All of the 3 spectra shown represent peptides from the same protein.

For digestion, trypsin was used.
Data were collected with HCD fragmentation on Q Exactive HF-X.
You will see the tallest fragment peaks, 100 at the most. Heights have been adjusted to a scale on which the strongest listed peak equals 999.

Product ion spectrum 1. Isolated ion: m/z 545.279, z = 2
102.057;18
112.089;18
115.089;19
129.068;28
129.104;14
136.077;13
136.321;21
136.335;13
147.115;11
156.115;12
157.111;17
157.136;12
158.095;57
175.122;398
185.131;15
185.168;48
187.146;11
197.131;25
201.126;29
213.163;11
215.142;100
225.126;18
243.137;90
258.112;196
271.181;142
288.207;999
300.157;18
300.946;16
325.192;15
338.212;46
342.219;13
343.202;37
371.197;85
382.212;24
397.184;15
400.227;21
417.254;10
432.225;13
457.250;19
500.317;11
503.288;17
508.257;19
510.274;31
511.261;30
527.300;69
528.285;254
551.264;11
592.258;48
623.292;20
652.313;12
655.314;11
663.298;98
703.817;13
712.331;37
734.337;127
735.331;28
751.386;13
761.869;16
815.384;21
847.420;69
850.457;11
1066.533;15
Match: ELLAAC[Carbamidomethyl]QER, 99%
Peak annotations:
102.057 → a1+
112.089 → R-NH3 immonium
157.111 → y1-H2O+
158.095 → y1-NH3+
175.122 → y1+
215.142 → a2+
225.126 → b2-H2O+
243.137 → b2+
338.212 → b3-H2O+
432.225 → y3+
592.258 → y4+
663.298 → y5+
734.337 → y6+
847.420 → y7+

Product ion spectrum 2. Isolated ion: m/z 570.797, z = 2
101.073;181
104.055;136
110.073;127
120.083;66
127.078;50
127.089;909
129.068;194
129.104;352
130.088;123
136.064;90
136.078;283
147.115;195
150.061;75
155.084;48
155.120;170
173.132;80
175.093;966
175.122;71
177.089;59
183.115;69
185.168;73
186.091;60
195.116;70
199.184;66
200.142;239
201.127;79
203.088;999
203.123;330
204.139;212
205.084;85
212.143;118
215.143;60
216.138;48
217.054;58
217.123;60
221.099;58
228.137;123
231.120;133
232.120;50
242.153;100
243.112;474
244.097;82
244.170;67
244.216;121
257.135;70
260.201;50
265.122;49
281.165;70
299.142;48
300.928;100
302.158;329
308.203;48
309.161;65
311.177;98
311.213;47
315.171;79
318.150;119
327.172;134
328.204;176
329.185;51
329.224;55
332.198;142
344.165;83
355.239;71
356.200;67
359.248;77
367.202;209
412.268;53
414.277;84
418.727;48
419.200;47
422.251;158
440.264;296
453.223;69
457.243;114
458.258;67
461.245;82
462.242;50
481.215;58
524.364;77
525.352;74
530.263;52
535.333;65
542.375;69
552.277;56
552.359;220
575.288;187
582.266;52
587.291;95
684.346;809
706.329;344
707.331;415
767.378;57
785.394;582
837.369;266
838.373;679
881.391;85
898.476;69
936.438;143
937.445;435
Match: GANITPGYYGK, 99%
Peak annotations:
101.073 → a2+
129.068 → b2+
129.104 → y1-H2O+
130.088 → y1-NH3+
136.078 → Y immonium
147.115 → y1+
204.139 → y2+
243.112 → b3+
311.177 → int(NIT-H2O)
318.150 → int(PGY)
328.204 → a4+
329.185 → int(NIT)
356.200 → b4+
367.202 → y3+
419.200 → int(TPGY)
457.243 → b5+
481.215 → int(PGYY)
530.263 → y4+
587.291 → y5+
684.346 → y6+
767.378 → y7-H2O+
785.394 → y7+
898.476 → y8+
937.445 → b9+
Another precursor seems to contribute: AMVMMNEQGK (2+), giving b2+ 203.088, b3+ 302.158, y3+ 332.198, y4+ 461.245, y5+ 575.288, y6+ 706.329, y7+ 837.369, y8+ 936.438

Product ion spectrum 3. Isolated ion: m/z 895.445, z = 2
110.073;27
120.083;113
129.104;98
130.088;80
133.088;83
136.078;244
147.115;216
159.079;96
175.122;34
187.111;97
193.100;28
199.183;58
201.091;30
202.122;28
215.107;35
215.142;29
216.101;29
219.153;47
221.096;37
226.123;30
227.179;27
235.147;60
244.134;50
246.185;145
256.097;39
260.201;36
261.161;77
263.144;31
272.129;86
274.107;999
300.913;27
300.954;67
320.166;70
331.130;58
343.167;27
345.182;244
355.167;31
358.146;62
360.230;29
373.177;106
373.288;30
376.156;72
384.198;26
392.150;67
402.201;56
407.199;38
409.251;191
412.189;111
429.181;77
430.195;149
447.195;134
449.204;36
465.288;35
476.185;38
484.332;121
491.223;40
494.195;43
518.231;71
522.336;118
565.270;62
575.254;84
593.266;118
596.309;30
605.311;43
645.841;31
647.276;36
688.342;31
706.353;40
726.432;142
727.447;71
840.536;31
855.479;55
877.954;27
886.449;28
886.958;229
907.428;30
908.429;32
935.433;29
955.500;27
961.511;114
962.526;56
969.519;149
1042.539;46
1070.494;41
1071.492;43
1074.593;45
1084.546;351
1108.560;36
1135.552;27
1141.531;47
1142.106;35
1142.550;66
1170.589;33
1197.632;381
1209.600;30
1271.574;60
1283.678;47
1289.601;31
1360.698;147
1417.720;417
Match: TGDVGYLDNEGFLYVK, 90%
Peak annotations:
120.083 → F immonium
129.104 → y1-H2O+
130.088 → y1-NH3+
136.078 → Y immonium
147.115 → y1+
159.079 → b2+
187.111 → int(DV-CO)
193.100 → int(GY-CO)
215.107 → int(DV)
221.096 → int(GY)
235.147 → int(YV-CO)
246.185 → y2+
256.097 → b3-H2O+
263.144 → int(YV)
272.129 → int(GDV)
274.107 → b3+
320.166 → int(VGY)
343.167 → int(LDN)
345.182 → a4+
355.167 → b4-H2O+
373.177 → b4+
402.201 → a5+
409.251 → y3+
412.189 → b5-H2O+
430.195 → b5+
522.336 → y4+
565.270 → a6+
575.254 → b6-H2O+
593.266 → b6+
688.342 → b7-H2O+
706.353 → b7+
726.432 → y6+
855.479 → y7+
886.449 → precursor-H2O++
907.428 → a9+
908.429 → a9+ isotope
935.433 → b9+
969.519 → y8+
1084.546 → y9+
1197.632 → y10+
1360.698 → y11+
1417.720 → y12+

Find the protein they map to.
2-succinylbenzoate--CoA ligase (menE, A0A291KHQ6, Brochothrix thermosphacta).

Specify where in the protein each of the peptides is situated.
ELLAACQER (273-281), GANITPGYYGK (341-351), TGDVGYLDNEGFLYVK (363-378).

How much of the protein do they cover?
Residue count: 36 covered of 478 total (8%).